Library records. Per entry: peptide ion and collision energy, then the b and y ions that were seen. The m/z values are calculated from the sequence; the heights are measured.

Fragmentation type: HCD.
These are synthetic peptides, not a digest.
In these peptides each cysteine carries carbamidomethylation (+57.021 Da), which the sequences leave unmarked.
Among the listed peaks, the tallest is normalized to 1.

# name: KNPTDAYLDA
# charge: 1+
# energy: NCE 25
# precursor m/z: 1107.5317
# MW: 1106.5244
| mz | INTENSITY | label |
| :--- | :--- | :--- |
| 441.246 | 0.07 | b4 |
| 556.273 | 0.71 | b5 |
| 627.310 | 0.37 | b6 |
| 790.373 | 0.62 | b7 |
| 865.394 | 1.00 | y8 |
| 903.457 | 0.76 | b8 |
| 979.437 | 0.20 | y9 |
| 1018.484 | 0.85 | b9 |

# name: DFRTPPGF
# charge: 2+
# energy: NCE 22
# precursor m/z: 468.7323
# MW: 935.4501
| mz | INTENSITY | label |
| :--- | :--- | :--- |
| 166.086 | 0.80 | y1 |
| 223.108 | 0.02 | y2 |
| 260.629 | 0.01 | b4^2 |
| 263.103 | 0.09 | b2 |
| 309.156 | 0.81 | b5^2 |
| 320.160 | 0.49 | y3 |
| 357.682 | 0.68 | b6^2 |
| 386.193 | 0.21 | b7^2 |
| 411.219 | 0.04 | y7^2 |
| 417.213 | 0.66 | y4 |
| 419.204 | 0.25 | b3 |
| 518.261 | 0.17 | y5 |
| 520.251 | 0.57 | b4 |
| 617.304 | 0.11 | b5 |
| 674.362 | 0.34 | y6 |
| 771.378 | 1.00 | b7 |

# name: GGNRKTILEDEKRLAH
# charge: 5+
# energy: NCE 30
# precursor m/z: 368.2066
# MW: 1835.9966
| mz | INTENSITY | label |
| :--- | :--- | :--- |
| 115.050 | 0.07 | b2 |
| 156.077 | 1.00 | y1 |
| 227.114 | 0.17 | y2 |
| 248.653 | 0.13 | y4^2 |
| 251.817 | 0.22 | y6^3 |
| 290.159 | 0.12 | y7^3 |
| 307.672 | 0.23 | b6^2 |
| 312.701 | 0.32 | y5^2 |
| 340.198 | 0.08 | y3 |
| 364.214 | 0.43 | b7^2 |
| 370.868 | 0.03 | y9^3 |
| 377.222 | 0.32 | y6^2 |
| 385.194 | 0.08 | b4 |
| 420.756 | 0.12 | b8^2 |
| 434.735 | 0.38 | y7^2 |
| 496.299 | 0.08 | y4 |
| 499.257 | 0.27 | y8^2 |
| 513.289 | 0.25 | b5 |
| 542.791 | 0.08 | b10^2 |
| 555.799 | 0.20 | y9^2 |
| 614.337 | 0.18 | b6 |
| 624.394 | 0.08 | y5 |
| 727.421 | 0.13 | b7 |
| 753.437 | 0.07 | y6 |
| 868.464 | 0.05 | y7 |
| 997.506 | 0.03 | y8 |

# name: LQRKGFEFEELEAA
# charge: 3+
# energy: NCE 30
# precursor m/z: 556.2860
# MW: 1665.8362
| mz | INTENSITY | label |
| :--- | :--- | :--- |
| 161.092 | 0.74 | y2 |
| 242.150 | 0.11 | b2 |
| 398.251 | 0.05 | b3 |
| 503.777 | 0.04 | b8^2 |
| 526.346 | 0.02 | b4 |
| 568.298 | 0.19 | b9^2 |
| 632.820 | 1.00 | b10^2 |
| 689.362 | 0.87 | b11^2 |
| 730.436 | 0.05 | b6 |
| 753.883 | 0.86 | b12^2 |
| 789.402 | 0.15 | b13^2 |
| 859.478 | 0.12 | b7 |
| 1006.547 | 0.06 | b8 |
| 1135.589 | 0.06 | b9 |
| 1264.632 | 0.06 | b10 |

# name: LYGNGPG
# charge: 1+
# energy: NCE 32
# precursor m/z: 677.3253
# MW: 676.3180
| mz | INTENSITY | label |
| :--- | :--- | :--- |
| 173.092 | 1.00 | y2 |
| 230.114 | 0.46 | y3 |
| 277.155 | 0.41 | b2 |
| 334.176 | 0.20 | b3 |
| 344.156 | 0.09 | y4 |
| 448.219 | 0.16 | b4 |
| 505.241 | 0.13 | b5 |
| 564.241 | 0.08 | y6 |

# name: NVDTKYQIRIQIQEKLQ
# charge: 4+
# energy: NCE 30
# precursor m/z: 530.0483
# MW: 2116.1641
| mz | INTENSITY | label |
| :--- | :--- | :--- |
| 147.076 | 0.15 | y1 |
| 214.119 | 0.09 | b2 |
| 260.160 | 0.07 | y2 |
| 379.724 | 0.01 | y6^2 |
| 388.255 | 0.04 | y3 |
| 517.298 | 0.20 | y4 |
| 563.333 | 0.13 | y13^3 |
| 578.346 | 0.06 | y9^2 |
| 597.016 | 0.31 | y14^3 |
| 616.343 | 0.01 | b10^2 |
| 620.011 | 0.02 | b15^3 |
| 634.888 | 0.09 | y10^2 |
| 635.358 | 1.00 | y15^3 |
| 645.357 | 0.08 | y5 |
| 668.381 | 0.14 | y16^3 |
| 680.373 | 0.03 | b11^2 |
| 698.917 | 0.13 | y11^2 |
| 758.441 | 0.02 | y6 |
| 780.449 | 0.31 | y12^2 |
| 844.496 | 0.04 | y13^2 |

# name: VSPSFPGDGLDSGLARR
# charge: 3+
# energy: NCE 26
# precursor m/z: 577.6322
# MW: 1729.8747
| mz | INTENSITY | label |
| :--- | :--- | :--- |
| 187.108 | 0.18 | b2 |
| 330.201 | 0.06 | y6^2 |
| 472.767 | 0.12 | y9^2 |
| 558.791 | 0.06 | y11^2 |
| 607.318 | 1.00 | y12^2 |
| 659.395 | 0.03 | y6 |
| 680.852 | 0.33 | y13^2 |
| 724.368 | 0.36 | y14^2 |
| 772.894 | 1.00 | y15^2 |
| 816.410 | 0.09 | y16^2 |

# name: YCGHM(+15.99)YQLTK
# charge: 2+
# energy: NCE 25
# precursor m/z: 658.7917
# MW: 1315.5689
| mz | INTENSITY | label |
| :--- | :--- | :--- |
| 147.113 | 0.45 | y1 |
| 248.160 | 0.55 | y2 |
| 324.101 | 0.65 | b2 |
| 361.245 | 0.32 | y3 |
| 468.734 | 0.13 | y7^2 |
| 478.673 | 0.09 | b7^2 |
| 489.303 | 0.07 | y4 |
| 497.245 | 0.43 | y8^2 |
| 518.182 | 0.16 | b4 |
| 577.260 | 0.88 | y9^2 |
| 652.366 | 0.22 | y5 |
| 665.217 | 0.17 | b5 |
| 799.402 | 0.21 | y6 |
| 828.280 | 0.09 | b6 |
| 956.339 | 0.25 | b7 |
| 993.482 | 1.00 | y8 |
| 1069.423 | 0.43 | b8 |
| 1170.471 | 0.26 | b9 |

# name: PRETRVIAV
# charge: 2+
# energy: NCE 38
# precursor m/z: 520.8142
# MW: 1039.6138
| mz | INTENSITY | label |
| :--- | :--- | :--- |
| 118.086 | 0.47 | y1 |
| 189.123 | 0.74 | y2 |
| 254.161 | 0.38 | b2 |
| 320.680 | 1.00 | b5^2 |
| 370.214 | 0.29 | b6^2 |
| 383.204 | 0.44 | b3 |
| 426.756 | 0.41 | b7^2 |
| 462.275 | 0.41 | b8^2 |
| 484.251 | 0.24 | b4 |
| 557.377 | 0.09 | y5 |
| 658.425 | 1.00 | y6 |
| 787.467 | 0.53 | y7 |